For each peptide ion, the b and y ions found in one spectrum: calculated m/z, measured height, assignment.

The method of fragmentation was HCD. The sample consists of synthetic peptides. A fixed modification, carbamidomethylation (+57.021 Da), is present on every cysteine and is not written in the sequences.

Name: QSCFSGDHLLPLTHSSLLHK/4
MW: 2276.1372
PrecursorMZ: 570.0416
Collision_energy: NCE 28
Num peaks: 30
147.113 150 y1
216.098 60 b2
284.172 70 y2
378.221 10 y10(3+)
397.256 10 y3
411.235 190 y7(2+)
460.172 10 b8(2+)
461.759 70 y8(2+)
499.296 90 y13(3+)
537.639 40 y14(3+)
556.646 290 y15(3+)
566.827 430 y10(2+)
573.256 10 b10(2+)
585.656 999 y16(3+)
597.372 80 y5
623.369 190 y11(2+)
634.679 769 y17(3+)
679.911 80 y12(2+)
684.404 290 y6
688.023 320 y18(3+)
711.018 100 b19(3+)
717.034 160 y19(3+)
748.441 40 y13(2+)
821.463 80 y7
834.465 30 y15(2+)
877.981 30 y16(2+)
922.510 40 y8
951.515 40 y17(2+)
1132.647 40 y10
1145.504 10 b10

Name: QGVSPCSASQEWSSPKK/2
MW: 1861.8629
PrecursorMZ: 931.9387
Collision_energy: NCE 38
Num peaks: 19
147.113 210 y1
186.087 759 b2
275.208 240 y2
285.156 999 b3
372.188 110 b4
372.261 999 y3
459.293 450 y4
546.325 440 y5
697.822 70 y12(2+)
732.404 609 y6
746.348 300 y13(2+)
861.446 330 y7
989.505 90 y8
1076.537 639 y9
1147.574 350 y10
1234.606 629 y11
1394.637 270 y12
1491.690 539 y13
1578.722 90 y14

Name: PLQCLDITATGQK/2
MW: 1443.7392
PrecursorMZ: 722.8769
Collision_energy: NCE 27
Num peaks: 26
147.113 150 y1
211.144 470 b2
275.171 40 y2
332.193 200 y3
339.203 679 b3
433.241 220 y4
499.233 190 b4
504.278 250 y5
553.779 30 y10(2+)
605.325 519 y6
612.317 140 b5
617.808 480 y11(2+)
674.350 150 y12(2+)
718.409 340 y7
727.344 260 b6
833.436 689 y8
840.428 100 b7
941.476 50 b8
946.520 460 y9
1012.513 40 b9
1106.551 999 y10
1113.561 90 b10
1170.582 20 b11
1234.610 519 y11
1298.641 50 b12
1347.694 150 y12

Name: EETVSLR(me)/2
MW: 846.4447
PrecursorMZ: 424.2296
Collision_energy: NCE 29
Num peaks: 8
189.135 150 y1
244.663 20 y4(2+)
259.092 60 b2
302.219 90 y2
389.251 999 y3
488.319 260 y4
589.367 460 y5
718.409 30 y6

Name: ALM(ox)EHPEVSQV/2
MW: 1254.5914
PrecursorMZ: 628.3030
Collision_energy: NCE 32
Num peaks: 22
118.086 300 y1
185.128 400 b2
246.145 190 y2
332.164 120 b3
333.177 130 y3
412.684 330 b7(2+)
432.245 20 y4
461.206 180 b4
462.218 220 b8(2+)
462.725 70 y8(2+)
505.734 120 b9(2+)
569.763 20 b10(2+)
598.265 939 b5
658.341 130 y6
695.318 50 b6
795.400 30 y7
824.361 869 b7
923.429 999 b8
924.442 360 y8
1010.461 539 b9
1071.478 120 y9
1138.520 230 b10

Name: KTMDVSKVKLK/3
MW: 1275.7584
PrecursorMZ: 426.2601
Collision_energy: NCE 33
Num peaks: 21
147.113 999 y1
181.099 45 b3(2+)
230.150 45 b2
260.197 727 y2
308.231 91 y5(2+)
351.747 182 y6(2+)
361.190 91 b3
388.292 681 y3
401.281 318 y7(2+)
458.795 272 y8(2+)
476.217 454 b4
487.360 908 y4
524.315 409 y9(2+)
565.834 182 b10(2+)
574.839 636 y10(2+)
615.455 409 y5
662.318 91 b6
702.487 954 y6
801.556 227 y7
889.481 91 b8
916.583 772 y8

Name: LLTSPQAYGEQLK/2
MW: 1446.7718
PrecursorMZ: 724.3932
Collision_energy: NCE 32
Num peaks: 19
147.113 110 y1
227.175 629 b2
260.197 70 y2
328.223 150 b3
388.255 70 y3
415.255 40 b4
468.743 20 y8(2+)
517.269 939 y9(2+)
560.785 110 y10(2+)
574.320 330 y5
640.366 10 b6
737.383 320 y6
808.420 420 y7
936.479 130 y8
1033.531 999 y9
1120.563 290 y10
1188.589 10 b11
1221.611 490 y11
1334.695 30 y12

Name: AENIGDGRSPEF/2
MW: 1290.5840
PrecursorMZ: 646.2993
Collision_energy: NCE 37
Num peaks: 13
166.086 60 y1
201.087 400 b2
315.130 370 b3
392.182 100 y3
479.214 50 y4
635.315 20 y5
692.336 509 y6
807.363 150 y7
813.385 30 b8
864.385 999 y8
977.469 170 y9
1091.512 120 y10
1126.512 20 b11

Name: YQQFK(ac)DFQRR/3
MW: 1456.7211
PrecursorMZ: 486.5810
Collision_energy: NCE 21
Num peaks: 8
292.129 180 b2
303.677 40 y4(2+)
361.191 10 y5(2+)
420.188 20 b3
446.243 30 y6(2+)
519.778 180 y7(2+)
583.807 999 y8(2+)
647.836 190 y9(2+)

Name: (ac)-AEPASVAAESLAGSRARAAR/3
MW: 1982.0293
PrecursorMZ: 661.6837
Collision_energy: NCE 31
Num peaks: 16
114.055 138 b1
175.119 86 y1
243.098 121 b2
340.150 138 b3
411.187 34 b4
458.265 17 y9(2+)
544.331 17 y5
558.323 138 y11(2+)
622.845 86 y12(2+)
658.363 293 y13(2+)
693.882 740 y14(2+)
743.416 293 y15(2+)
786.932 586 y16(2+)
822.450 448 y17(2+)
870.977 999 y18(2+)
935.498 34 y19(2+)

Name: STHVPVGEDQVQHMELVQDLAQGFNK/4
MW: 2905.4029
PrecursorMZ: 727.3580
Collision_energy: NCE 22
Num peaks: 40
147.113 40 y1
261.156 100 y2
297.156 20 y5(2+)
326.146 20 b3
332.674 30 y6(2+)
389.216 50 y7(2+)
408.224 20 y3
425.214 100 b4
446.730 30 y8(2+)
465.246 200 y4
510.759 170 y9(2+)
558.923 70 b15(3+)
560.293 20 y10(2+)
593.304 230 y5
596.618 50 b16(3+)
629.640 90 b17(3+)
639.310 20 b12(2+)
664.341 500 y6
672.327 40 b18(3+)
678.357 20 b7
710.669 180 b19(3+)
748.364 70 b20(3+)
772.043 90 b21(3+)
773.359 20 b14(2+)
777.425 100 y7
828.073 40 y22(3+)
833.736 80 b23(3+)
837.881 380 b15(2+)
882.759 20 b24(3+)
892.452 350 y8
894.423 999 b16(2+)
928.970 60 y16(2+)
940.464 20 y25(3+)
943.957 679 b17(2+)
992.999 20 y17(2+)
1007.986 110 b18(2+)
1020.511 200 y9
1065.500 470 b19(2+)
1122.042 50 b20(2+)
1157.560 50 b21(2+)

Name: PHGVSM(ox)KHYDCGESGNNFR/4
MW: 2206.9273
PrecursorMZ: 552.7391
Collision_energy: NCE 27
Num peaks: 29
175.119 70 y1
218.619 10 y3(2+)
235.119 240 b2
275.640 30 y4(2+)
304.151 50 y5(2+)
322.187 150 y2
347.667 250 y6(2+)
436.230 300 y3
443.522 50 b11(3+)
462.529 80 b12(3+)
505.543 430 b13(3+)
527.250 30 b9(2+)
528.560 130 y13(3+)
534.554 170 b14(3+)
550.273 350 y4
553.561 40 b15(3+)
584.764 120 b10(2+)
607.295 589 y5
658.612 70 y17(3+)
664.779 90 b11(2+)
693.290 270 b12(2+)
694.327 999 y6
704.299 20 y18(3+)
757.811 539 b13(2+)
801.327 80 b14(2+)
823.369 70 y7
829.838 60 b15(2+)
880.391 20 y8
886.859 30 b16(2+)

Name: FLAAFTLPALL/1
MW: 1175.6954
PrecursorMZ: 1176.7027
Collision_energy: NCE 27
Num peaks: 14
245.186 90 y2
261.160 100 b2
316.223 20 y3
332.197 180 b3
403.234 300 b4
413.276 999 y4
526.360 320 y5
550.302 170 b5
651.350 689 b6
764.434 519 b7
774.476 30 y7
861.487 40 b8
932.524 140 b9
1045.608 90 b10

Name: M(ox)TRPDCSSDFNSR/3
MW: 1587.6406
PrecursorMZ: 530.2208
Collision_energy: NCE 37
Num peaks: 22
175.119 200 y1
249.090 30 b2
262.151 150 y2
309.139 40 b5(2+)
376.194 400 y3
389.155 20 b6(2+)
405.191 70 b3
523.262 999 y4
592.735 20 y10(2+)
617.271 270 b5
638.289 669 y5
670.786 70 y11(2+)
721.310 130 y12(2+)
725.321 579 y6
777.302 130 b6
812.353 280 y7
864.334 40 b7
951.366 20 b8
972.384 90 y8
1066.393 20 b9
1087.411 30 y9
1184.464 60 y10